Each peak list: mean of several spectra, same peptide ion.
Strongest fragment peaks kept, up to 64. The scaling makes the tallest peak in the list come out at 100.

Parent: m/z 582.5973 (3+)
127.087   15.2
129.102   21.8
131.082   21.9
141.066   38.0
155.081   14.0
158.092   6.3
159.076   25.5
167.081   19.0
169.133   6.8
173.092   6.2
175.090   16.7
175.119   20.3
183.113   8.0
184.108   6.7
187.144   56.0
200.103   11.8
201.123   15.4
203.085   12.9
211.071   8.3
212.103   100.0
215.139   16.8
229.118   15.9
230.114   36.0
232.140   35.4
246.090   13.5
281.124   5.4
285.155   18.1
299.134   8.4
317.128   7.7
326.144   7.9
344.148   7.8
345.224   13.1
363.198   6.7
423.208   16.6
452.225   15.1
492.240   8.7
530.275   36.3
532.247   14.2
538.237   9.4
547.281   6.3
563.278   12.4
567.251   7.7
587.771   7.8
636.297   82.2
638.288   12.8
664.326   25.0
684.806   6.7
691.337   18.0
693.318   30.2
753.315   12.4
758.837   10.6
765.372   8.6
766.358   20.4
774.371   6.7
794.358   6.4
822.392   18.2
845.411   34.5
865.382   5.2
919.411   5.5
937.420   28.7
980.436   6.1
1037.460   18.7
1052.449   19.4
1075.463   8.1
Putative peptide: GTAMNPVDH(cam)PHGGGEGR (prob. 60%); else GTAMNPVD(cam)HPHGGGEGR (prob. 35%)
Protein: Large ribosomal subunit protein uL2 (rplB, P60422)
Protein positions: 222-238
Assigned peaks (top candidate): 131.082 -> a2, 141.066 -> b2-H2O, 155.081 -> internal TA-H2O, 158.092 -> y1-NH3, 159.076 -> b2, 173.092 -> internal TA, 175.090 -> internal AM-CO, 175.119 -> y1, 203.085 -> internal AM, 212.103 -> b3-H2O, 230.114 -> b3, 232.140 -> y2, 246.090 -> internal MN, 317.128 -> internal AMN, 532.247 -> y6, 538.237 -> y10++, 587.771 -> y11++, 758.837 -> y14++, 766.358 -> y8, 794.358 -> y15++, 1075.463 -> y10

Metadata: Species of origin: Escherichia coli. For these spectra the fragmentation method was HCD.